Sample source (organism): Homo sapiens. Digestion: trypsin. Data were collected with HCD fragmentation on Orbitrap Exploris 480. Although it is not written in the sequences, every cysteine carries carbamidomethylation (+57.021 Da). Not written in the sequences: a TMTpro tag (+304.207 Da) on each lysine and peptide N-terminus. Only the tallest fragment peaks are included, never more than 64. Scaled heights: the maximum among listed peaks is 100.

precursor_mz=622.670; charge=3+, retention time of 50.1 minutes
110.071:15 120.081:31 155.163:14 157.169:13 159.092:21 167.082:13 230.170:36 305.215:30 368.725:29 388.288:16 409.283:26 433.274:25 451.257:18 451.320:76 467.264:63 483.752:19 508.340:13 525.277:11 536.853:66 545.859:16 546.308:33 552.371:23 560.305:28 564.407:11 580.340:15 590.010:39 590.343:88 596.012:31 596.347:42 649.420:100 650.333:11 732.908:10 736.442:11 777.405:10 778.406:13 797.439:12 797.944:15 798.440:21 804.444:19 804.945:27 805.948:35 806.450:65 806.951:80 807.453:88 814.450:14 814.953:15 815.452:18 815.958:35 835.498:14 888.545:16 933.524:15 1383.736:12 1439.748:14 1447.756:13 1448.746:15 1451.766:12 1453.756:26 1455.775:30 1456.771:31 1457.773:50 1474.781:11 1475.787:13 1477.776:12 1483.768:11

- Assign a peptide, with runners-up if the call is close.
  QFRQS(ph)WPTK
Probability: 99%

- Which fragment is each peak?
  120.081,Imm-F
159.092,Imm-W
305.215,whole tag
368.725,b3^2
433.274,b1
451.320,y1
467.264,b5-98^2
552.371,y2
560.305,b6-98^2
580.340,b2
590.010,prec-98^3
649.420,y3
736.442,b3
835.498,y4
933.524,b5-98

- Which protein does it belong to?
  SNF-related serine/threonine-protein kinase (SNRK, Q9NRH2), residues 358 to 366.

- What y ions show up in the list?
  y1, y2, y3 and y4.

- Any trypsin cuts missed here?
  Missed cleavages: 1; C-terminal to R3.

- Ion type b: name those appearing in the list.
  b1, b2 and b3.